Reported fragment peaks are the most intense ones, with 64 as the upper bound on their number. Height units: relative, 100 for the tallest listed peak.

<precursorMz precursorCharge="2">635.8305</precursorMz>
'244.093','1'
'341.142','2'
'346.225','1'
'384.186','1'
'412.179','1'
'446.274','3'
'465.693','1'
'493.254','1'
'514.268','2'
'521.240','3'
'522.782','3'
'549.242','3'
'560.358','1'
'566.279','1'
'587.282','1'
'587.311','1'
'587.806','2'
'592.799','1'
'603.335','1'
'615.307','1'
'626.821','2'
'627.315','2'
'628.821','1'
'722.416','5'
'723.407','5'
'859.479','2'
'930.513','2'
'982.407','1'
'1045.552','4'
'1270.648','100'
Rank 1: PENAHYITIGR
Conf.: secure, 99%
Mass error: -0.1 ppm
From protein: ATP synthase gamma chain (atpG, B2UNX5)
Location: 103-113
Species: Akkermansia muciniphila
Peptide ends: one end was not made by the enzyme
Residues whose order the peaks leave open: Y6-I7, T8-R11
Peak annotations: [(341.14, "b(3)"), (384.19, "a(4)"), (412.18, "b(4)"), (446.27, "y(4)"), (514.27, "y(9)-NH3^2"), (522.78, "y(9)^2"), (549.24, "b(5)"), (587.31, "y(10)^2"), (626.82, "precursor-H2O^2"), (627.32, "precursor-NH3^2"), (722.42, "y(6)"), (859.48, "y(7)"), (930.51, "y(8)"), (1270.65, "precursor")]

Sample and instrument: The sample was taken from Akkermansia muciniphila ATCC BAA-835. Conditions of this sample: strain: ATCC BAA-835; treatment: monoculture; medium: BHI base medium; material: cell pellet; time: 24 h. Digestion was done with trypsin. Measured on timsTOF Pro.